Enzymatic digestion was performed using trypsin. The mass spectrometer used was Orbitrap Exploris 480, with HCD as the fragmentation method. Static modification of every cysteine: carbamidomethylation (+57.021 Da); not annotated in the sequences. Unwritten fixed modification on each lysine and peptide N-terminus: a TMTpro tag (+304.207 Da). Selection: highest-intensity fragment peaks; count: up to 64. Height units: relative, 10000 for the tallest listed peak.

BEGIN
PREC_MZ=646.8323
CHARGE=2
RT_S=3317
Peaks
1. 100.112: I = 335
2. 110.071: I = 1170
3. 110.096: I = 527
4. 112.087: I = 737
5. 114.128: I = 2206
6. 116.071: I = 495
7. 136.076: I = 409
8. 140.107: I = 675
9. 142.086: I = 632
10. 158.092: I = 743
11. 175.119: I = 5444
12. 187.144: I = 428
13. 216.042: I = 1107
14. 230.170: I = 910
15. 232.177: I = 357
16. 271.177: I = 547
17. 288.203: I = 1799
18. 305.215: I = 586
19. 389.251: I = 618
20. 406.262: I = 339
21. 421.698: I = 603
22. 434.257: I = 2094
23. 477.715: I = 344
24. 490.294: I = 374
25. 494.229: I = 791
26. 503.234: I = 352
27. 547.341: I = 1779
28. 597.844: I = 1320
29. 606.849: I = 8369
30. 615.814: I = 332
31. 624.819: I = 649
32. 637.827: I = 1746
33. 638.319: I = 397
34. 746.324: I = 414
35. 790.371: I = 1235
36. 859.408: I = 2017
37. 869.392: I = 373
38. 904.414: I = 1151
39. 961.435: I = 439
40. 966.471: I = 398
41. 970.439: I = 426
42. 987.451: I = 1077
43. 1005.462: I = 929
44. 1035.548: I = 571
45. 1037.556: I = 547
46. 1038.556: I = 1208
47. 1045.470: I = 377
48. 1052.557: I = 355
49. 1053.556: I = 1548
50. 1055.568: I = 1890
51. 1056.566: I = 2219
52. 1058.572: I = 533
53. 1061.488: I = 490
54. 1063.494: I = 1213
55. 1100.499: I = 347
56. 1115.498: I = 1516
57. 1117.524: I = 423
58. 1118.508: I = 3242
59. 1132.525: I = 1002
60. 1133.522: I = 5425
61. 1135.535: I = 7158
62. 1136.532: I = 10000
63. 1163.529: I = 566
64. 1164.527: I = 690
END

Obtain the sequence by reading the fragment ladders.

Given a precursor m/z of 646.8323 and a charge of 2+, the neutral mass equals 1291.650 Da.

y ions, from the C-terminus, starting at water plus a proton (19.018):
y1 175.119: +156.101 = R
y2 288.203: +113.084 = L/I
y3 389.251: +101.048 = T
y? 746.324: +357.073 = a gap, left open
y? 859.408: +113.084 = L/I
What is left from the last y ion to MH+: 433.25 = E with the terminal +304.21

b series from the N-terminal end, starting value H+ (1.007):
b1 434.257: +433.250 = E with the terminal +304.21
b2 547.341: +113.084 = L/I
b3 790.371: +243.030 = Y(+79.97)
b4 904.414: +114.043 = N
b5 1005.462: +101.048 = T
Between the last b ion and the whole peptide (MH+ - H2O): 269.18 = a gap, perhaps L/I + R

Peptide matched to the spectrum: EIY(+79.97)NTIR, computed mass 1291.650 Da. These steps cannot tell L from I.

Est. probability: 95%
Matched peaks: 112.087 immonium R-NH3, 136.076 immonium Y, 158.092 y1-NH3, 175.119 y1, 216.042 immonium Y(ph), 271.177 y2-NH3, 288.203 y2, 305.215 cleaved tag, 389.251 y3, 406.262 a1, 421.698 y6-NH3²⁺, 434.257 b1, 547.341 b2, 597.844 parent-H3PO4²⁺, 637.827 parent-H2O²⁺, 638.319 parent-NH3²⁺, 746.324 y5, 790.371 b3, 859.408 y6, 904.414 b4, 987.451 b5-H2O, 1005.462 b5